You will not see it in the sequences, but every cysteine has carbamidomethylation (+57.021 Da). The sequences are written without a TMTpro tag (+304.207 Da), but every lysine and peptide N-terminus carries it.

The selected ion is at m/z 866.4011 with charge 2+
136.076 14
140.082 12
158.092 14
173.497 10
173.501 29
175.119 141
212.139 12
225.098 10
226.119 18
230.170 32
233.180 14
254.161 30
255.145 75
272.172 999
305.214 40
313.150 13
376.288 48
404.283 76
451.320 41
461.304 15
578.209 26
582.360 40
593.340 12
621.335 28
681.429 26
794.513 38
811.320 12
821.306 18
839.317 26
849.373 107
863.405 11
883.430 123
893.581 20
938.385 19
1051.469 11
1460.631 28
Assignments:
mz,ion
175.119,y1 +R
272.172,y2 +P
849.373,y7
404.283,b1 +V
461.304,b2 +G
621.335,b3 +C
883.430,b5 +FD
1460.631,b10
158.092,y1-NH3
254.161,y2-H2O
255.145,y2-NH3
376.288,a1
593.340,a3
578.209,int(PYSDD)
136.076,Y immonium
305.214,whole tag
Proposed peptides:
1) VGCFDPYSDDPR | confident, 99%
Formula: C69[13C]7H111N17[15N]2O25S
Mass error: -1.1 ppm
Explained intensity: 81%
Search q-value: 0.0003
Protein: Lethal(2) giant larvae protein homolog 1 (Llgl1, Q8K4K5)
Residues: 502-513

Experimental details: The biological source of the sample is Rattus norvegicus. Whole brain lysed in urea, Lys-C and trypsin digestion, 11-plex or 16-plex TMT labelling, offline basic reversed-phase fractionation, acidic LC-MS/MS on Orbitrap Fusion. Recorded for this sample: material: whole brain. Protease for the digest: trypsin. Spectra from Orbitrap Fusion, fragmentation method HCD.